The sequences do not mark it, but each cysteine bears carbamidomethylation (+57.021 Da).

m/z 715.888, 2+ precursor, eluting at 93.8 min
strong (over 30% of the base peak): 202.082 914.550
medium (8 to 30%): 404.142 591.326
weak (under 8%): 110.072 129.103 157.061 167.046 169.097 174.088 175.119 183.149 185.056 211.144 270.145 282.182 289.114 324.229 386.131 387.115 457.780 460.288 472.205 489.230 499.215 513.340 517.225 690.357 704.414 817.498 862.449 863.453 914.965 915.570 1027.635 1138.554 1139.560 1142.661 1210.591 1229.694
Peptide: SNSDIPILMLTAR (0.99)
PTMs: none; Formula: C61H107N17O20S; Monoisotopic mass: 1429.7599 Da; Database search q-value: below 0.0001; Observed mass: 1429.761 Da
Matched peaks: y1 (175.119); y4 (460.288); y5 (591.326); y6 (704.414); y7 (817.498); y8 (914.550); y8^2 (457.780); y9 (1027.635); y10 (1142.661); y11 (1229.694); b2 (202.082); b3 (289.114); b4 (404.142); b5 (517.225); b2-NH3 (185.056); b4-H2O (386.131); b4-NH3 (387.115); b5-H2O (499.215); a2 (174.088); a5 (489.230); internal IP-CO (183.149); internal IP (211.144); internal IPI (324.229)

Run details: Sample from Moorella thermoacetica ATCC 39073. Sample conditions: strain: ATCC 39073. Digestion enzyme: trypsin. Spectra from Orbitrap Fusion Lumos, fragmentation method HCD.